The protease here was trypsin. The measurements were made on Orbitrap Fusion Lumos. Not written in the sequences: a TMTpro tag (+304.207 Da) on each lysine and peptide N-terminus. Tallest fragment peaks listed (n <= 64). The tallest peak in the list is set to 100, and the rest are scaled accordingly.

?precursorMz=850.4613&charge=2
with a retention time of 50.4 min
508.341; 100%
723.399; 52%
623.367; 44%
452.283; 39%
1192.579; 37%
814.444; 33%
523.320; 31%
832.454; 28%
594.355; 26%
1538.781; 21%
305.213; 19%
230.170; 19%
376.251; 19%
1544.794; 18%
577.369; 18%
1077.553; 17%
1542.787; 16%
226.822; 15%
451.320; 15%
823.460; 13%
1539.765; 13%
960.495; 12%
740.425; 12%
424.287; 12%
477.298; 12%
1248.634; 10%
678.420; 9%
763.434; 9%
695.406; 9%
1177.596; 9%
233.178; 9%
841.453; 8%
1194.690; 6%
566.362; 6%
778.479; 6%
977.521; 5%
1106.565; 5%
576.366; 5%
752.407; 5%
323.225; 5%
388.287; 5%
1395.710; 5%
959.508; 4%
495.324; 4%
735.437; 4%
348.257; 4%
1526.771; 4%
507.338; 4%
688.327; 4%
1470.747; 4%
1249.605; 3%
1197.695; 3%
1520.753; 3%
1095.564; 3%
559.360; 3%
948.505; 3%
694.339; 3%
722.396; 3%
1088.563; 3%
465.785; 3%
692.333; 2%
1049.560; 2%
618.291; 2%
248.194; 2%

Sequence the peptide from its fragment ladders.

From precursor m/z 850.4613 and charge 2+, the neutral mass comes to 1698.908 Da.

The y-ion series, read from the C-terminus, with a start of 19.018 (water plus a proton):
y1 451.320: +432.302 = K(+304.21)
y2 508.341: +57.021 = G
y3 623.367: +115.026 = maybe D
y4 752.407: +129.040 = E
y6 977.521: +225.114 = a gap consistent with P + Q
y7 1106.565: +129.044 = E
y8 1177.596: +71.031 = A
y9 1248.634: +71.038 = A
Delta (MH+ - last y): 451.28 = F with the terminal +304.21

Series: b; read from: N-terminus; start: a proton (1.007):
b1 452.283: +451.276 = F with the terminal +304.21
b2 523.320: +71.037 = A
b3 594.355: +71.035 = A
b4 723.399: +129.044 = E
b6 948.505: +225.106 = a gap consistent with P + Q
b7 1077.553: +129.048 = E
b8 1192.579: +115.026 = maybe D
b9 1249.605: +57.026 = G
Mass difference, last b ion to MH+ minus H2O: 432.30 = K(+304.21)

That gives FAAE<gap 225.106>E<gap 115.026>GK; these steps do not settle the rest.

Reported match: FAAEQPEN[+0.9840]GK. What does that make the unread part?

QP accounts for the 225.106 gap (calc. 225.111).
N[+0.9840] accounts for the 115.026 gap (calc. 115.027).
The whole peptide comes to 1698.907 Da, against 1698.908 measured.

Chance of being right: 0.99
Interpreted peaks:
ion	m/z
whole tag	305.213
a1	424.287
y1	451.320
b1	452.283
a2	495.324
y2	508.341
b2	523.320
a3	566.362
b3	594.355
y3	623.367
a4	695.406
b4	723.399
y4	752.407
prec-H2O++	841.453
b6	948.505
y6-H2O	959.508
y6-NH3	960.495
y6	977.521
a7	1049.560
b7	1077.553
y7-H2O	1088.563
y7	1106.565
y8	1177.596
b8	1192.579
y9	1248.634
b9	1249.605